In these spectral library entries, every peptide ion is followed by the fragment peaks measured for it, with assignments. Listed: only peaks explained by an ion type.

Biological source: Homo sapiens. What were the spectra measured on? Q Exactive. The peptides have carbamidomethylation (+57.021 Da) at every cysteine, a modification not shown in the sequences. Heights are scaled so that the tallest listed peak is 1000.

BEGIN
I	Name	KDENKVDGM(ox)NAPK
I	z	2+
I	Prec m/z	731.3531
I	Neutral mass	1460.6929
mz 699.356 abund 1000 <p-64^2>
mz 244.166 abund 680 <y_2>
mz 722.845 abund 253 <p-17^2>
mz 129.103 abund 209 <y_1-18>
mz 748.327 abund 195 <y_7>
mz 847.397 abund 182 <y_8>
mz 1218.552 abund 156 <b_11>
mz 633.297 abund 150 <y_6>
mz 667.312 abund 144 <y_12^2>
mz 226.156 abund 137 <y_2-18>
mz 615.314 abund 124 <b_5>
mz 1154.552 abund 123 <b_11-64>
mz 722.354 abund 121 <p-18^2>
mz 829.407 abund 111 <b_7>
mz 684.328 abund 106 <y_7-64>
mz 569.306 abund 101 <y_6-64>
mz 373.175 abund 93 <b_3>
mz 667.802 abund 90 <y_12^2 13C>
mz 244.130 abund 88 <b_2>
END
Chance of being right: 0.99